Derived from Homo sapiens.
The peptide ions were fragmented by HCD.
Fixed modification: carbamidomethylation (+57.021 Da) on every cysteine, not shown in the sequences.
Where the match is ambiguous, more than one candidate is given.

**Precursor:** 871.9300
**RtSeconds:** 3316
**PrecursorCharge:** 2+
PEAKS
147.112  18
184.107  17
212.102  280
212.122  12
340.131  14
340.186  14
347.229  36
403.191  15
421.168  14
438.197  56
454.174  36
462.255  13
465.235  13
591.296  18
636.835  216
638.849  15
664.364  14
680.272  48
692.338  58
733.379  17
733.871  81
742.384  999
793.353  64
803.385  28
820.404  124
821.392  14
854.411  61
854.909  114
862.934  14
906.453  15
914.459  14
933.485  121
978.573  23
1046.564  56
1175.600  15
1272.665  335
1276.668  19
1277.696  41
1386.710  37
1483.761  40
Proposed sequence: CVPNPELLQTEDSLK
Reliability: very high
Not ruled out: none found
Modifications: only the fixed ones
Chemical formula: C74H123N19O27S
Calculated monoisotopic mass: 1741.8557 Da
Precursor error: -5.9 ppm
Intensity explained: 87%
Protein match: Protein VAC14 homolog (VAC14, Q08AM6)
Assigned peaks: {"147.112": "y1", "184.107": "PN-CO internal", "212.102": "PN internal", "340.186": "PEL internal", "347.229": "y3", "438.197": "PNPE internal", "454.174": "b4-NH3", "462.255": "y4", "591.296": "y5", "636.835": "y11++", "664.364": "PNPELL internal", "680.272": "b6-NH3", "692.338": "y6", "733.379": "y13-H2O++", "733.871": "y13-NH3++", "742.384": "y13++", "793.353": "b7-NH3", "820.404": "y7", "862.934": "parent-H2O++", "933.485": "y8", "1046.564": "y9", "1175.600": "y10", "1272.665": "y11", "1386.710": "y12", "1483.761": "y13"}